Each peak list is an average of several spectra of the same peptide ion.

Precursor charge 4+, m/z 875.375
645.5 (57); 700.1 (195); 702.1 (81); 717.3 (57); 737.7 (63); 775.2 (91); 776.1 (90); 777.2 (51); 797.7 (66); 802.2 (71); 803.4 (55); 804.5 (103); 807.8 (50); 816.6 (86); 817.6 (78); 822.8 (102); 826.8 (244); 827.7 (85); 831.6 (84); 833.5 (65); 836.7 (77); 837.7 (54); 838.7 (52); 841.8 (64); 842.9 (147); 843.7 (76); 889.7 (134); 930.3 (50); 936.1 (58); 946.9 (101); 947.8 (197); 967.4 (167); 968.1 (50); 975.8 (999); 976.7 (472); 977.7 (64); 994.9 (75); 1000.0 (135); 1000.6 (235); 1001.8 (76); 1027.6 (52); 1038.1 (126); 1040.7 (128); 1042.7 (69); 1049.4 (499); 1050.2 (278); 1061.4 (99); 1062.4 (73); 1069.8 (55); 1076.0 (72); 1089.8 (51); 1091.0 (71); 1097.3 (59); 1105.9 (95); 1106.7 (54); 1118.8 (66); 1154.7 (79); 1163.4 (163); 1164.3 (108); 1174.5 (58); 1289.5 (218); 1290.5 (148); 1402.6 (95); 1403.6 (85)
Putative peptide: AAGGDDDDDNDIDLFGDDDDNTKDSASNLLLEK
Estimated confidence: 90%
Elemental formula: C141H216N38O66; Explained intensity: 38%; Residues whose order the peaks leave open: A1-D8, D9-D11, D18-N21, T22-A26, S27-K33
Explained peaks:
645.5 (57) [unassigned]; 700.1 (195) [unassigned]; 702.1 (81) [unassigned]; 717.3 (57) [b8]; 737.7 (63) [unassigned]; 775.2 (91) [unassigned]; 776.1 (90) [unassigned]; 777.2 (51) [unassigned]; 797.7 (66) [unassigned]; 802.2 (71) [unassigned]; 803.4 (55) [unassigned]; 804.5 (103) [unassigned]; 807.8 (50) [unassigned]; 816.6 (86) [y7]; 817.6 (78) [unassigned]; 822.8 (102) [unassigned]; 826.8 (244) [unassigned]; 827.7 (85) [unassigned]; 831.6 (84) [unassigned]; 833.5 (65) [unassigned]; 836.7 (77) [unassigned]; 837.7 (54) [unassigned]; 838.7 (52) [unassigned]; 841.8 (64) [unassigned]; 842.9 (147) [unassigned]; 843.7 (76) [unassigned]; 889.7 (134) [y16++]; 930.3 (50) [unassigned]; 936.1 (58) [unassigned]; 946.9 (101) [y17++]; 947.8 (197) [unassigned]; 967.4 (167) [unassigned]; 968.1 (50) [unassigned]; 975.8 (999) [y18++]; 976.7 (472) [unassigned]; 977.7 (64) [unassigned]; 994.9 (75) [unassigned]; 1000.0 (135) [unassigned]; 1000.6 (235) [unassigned]; 1001.8 (76) [unassigned]; 1027.6 (52) [unassigned]; 1038.1 (126) [unassigned]; 1040.7 (128) [unassigned]; 1042.7 (69) [unassigned]; 1049.4 (499) [y19++]; 1050.2 (278) [unassigned]; 1061.4 (99) [b11]; 1062.4 (73) [b11 isotope]; 1069.8 (55) [unassigned]; 1076.0 (72) [unassigned]; 1089.8 (51) [unassigned]; 1091.0 (71) [b21++]; 1097.3 (59) [unassigned]; 1105.9 (95) [y20++]; 1106.7 (54) [unassigned]; 1118.8 (66) [unassigned]; 1154.7 (79) [unassigned]; 1163.4 (163) [y21++]; 1164.3 (108) [unassigned]; 1174.5 (58) [b12]; 1289.5 (218) [b13]; 1290.5 (148) [b13 isotope]; 1402.6 (95) [b14]; 1403.6 (85) [b14 isotope]

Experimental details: The sample analysed here came from Plasmodium falciparum. How were the ions fragmented? By CID. Fragments were measured at unit resolution, so match them within 0.5 m/z.